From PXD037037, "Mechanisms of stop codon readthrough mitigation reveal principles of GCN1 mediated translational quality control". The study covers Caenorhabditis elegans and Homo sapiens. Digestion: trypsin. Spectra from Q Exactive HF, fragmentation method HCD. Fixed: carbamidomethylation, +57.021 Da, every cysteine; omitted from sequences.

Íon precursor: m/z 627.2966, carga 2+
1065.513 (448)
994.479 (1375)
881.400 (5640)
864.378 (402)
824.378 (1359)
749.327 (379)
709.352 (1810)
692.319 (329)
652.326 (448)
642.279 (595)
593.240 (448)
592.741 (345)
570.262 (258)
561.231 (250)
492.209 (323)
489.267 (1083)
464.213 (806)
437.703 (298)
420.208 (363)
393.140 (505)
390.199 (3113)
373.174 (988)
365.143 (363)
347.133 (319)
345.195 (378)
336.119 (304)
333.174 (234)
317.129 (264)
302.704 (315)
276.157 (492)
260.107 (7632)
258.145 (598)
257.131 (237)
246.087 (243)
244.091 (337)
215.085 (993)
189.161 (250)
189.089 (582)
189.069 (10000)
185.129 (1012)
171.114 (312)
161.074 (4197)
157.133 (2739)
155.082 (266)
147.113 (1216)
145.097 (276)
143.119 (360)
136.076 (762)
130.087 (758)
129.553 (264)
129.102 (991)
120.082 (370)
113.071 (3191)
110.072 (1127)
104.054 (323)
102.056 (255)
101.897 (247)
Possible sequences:
1) GMALGN[+0.9840]GYVNEK	99%
Mods: deamidation on N6; Chemical formula: C53H84N14O19S; Calculated monoisotopic mass: 1252.5758 Da; Precursor mass error: +2.3 ppm; Share of listed intensity explained: 77%; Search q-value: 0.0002
Ions assigned:
b2	189.069
b3	260.107
y8	881.400
a2	161.074
y3	390.199
int(AL-CO)	157.133
y6	709.352
y9	994.479
y7	824.378
y1	147.113
y4	489.267
int(AL)	185.129
y1-H2O	129.102
y3-NH3	373.174
imm. Y	136.076
y1-NH3	130.087
y2-H2O	258.145
int(GN[+0.9840]GY)	393.140
y2	276.157
y5	652.326
y10	1065.513
int(LG-CO)	143.119
int(NE)	244.091
y6-NH3	692.319
imm. M	104.054
int(LG)	171.114
int(N[+0.9840]GY)	336.119
imm. E	102.056